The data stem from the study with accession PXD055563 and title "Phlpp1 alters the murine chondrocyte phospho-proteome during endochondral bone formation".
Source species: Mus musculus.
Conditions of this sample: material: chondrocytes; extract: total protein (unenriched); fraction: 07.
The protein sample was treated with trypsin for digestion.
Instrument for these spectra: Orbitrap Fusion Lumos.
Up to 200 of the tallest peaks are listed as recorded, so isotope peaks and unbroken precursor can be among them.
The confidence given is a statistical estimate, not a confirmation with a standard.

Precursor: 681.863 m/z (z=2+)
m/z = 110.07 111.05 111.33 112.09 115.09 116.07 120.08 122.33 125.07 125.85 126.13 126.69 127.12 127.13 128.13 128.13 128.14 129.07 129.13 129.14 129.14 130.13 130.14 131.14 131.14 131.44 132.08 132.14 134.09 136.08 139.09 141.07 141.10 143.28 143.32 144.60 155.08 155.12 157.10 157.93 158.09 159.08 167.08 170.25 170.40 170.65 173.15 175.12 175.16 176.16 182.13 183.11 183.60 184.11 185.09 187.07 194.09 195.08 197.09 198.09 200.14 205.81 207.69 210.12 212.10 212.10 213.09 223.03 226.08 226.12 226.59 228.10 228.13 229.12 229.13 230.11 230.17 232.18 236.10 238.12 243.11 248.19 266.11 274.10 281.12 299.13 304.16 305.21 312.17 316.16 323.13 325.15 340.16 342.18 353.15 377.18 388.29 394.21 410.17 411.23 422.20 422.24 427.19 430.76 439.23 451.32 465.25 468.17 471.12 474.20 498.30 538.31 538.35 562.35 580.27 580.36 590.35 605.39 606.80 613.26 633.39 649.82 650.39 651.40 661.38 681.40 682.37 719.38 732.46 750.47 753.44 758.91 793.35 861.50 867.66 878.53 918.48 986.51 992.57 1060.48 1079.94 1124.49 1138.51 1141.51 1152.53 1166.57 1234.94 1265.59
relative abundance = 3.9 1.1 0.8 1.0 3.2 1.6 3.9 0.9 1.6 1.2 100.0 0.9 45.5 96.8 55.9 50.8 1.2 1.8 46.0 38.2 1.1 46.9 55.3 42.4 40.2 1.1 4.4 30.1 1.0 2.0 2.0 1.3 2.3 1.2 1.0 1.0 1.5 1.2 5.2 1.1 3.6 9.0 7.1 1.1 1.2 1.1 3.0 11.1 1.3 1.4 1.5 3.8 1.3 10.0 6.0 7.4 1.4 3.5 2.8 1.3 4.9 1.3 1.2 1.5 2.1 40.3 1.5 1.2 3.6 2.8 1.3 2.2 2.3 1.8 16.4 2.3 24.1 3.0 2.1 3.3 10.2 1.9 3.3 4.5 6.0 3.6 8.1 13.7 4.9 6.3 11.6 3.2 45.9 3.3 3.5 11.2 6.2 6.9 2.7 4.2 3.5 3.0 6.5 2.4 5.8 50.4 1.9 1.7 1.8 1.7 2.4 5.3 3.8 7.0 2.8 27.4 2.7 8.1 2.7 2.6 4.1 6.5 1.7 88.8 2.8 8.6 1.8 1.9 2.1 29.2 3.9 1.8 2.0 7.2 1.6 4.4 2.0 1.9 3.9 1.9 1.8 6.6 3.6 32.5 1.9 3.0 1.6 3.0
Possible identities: {"DASPNQVAEK[+304.2071]": "secure"}
Mods: a TMTpro tag on K10
Formula: C51[13C]7H96N14[15N]2O21
Monoisotopic mass: 1361.7111 Da
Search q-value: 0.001
Measured neutral mass: 1361.711 Da
Order not shown by the fragments: D1-A2
Ions assigned:
451.32 → y1
580.36 → y2
651.40 → y3
750.47 → y4
878.53 → y5
992.57 → y6
187.07 → b2
274.10 → b3
613.26 → b6
562.35 → y2-H2O
633.39 → y3-H2O
732.46 → y4-H2O
861.50 → y5-NH3
430.76 → y5-H2O²⁺
353.15 → b4-H2O
468.17 → b5-NH3
159.08 → a2
281.12 → int SPN-H2O
299.13 → int SPN
340.16 → int PNQ
342.18 → int NQV
427.19 → int SPNQ
439.23 → int PNQV
305.21 → tag ion
126.13 → reporter
127.12 → reporter
127.13 → reporter
128.13 → reporter
128.13 → reporter
128.14 → reporter
129.13 → reporter
129.14 → reporter
129.14 → reporter
130.13 → reporter
130.14 → reporter
131.14 → reporter
131.14 → reporter
132.14 → reporter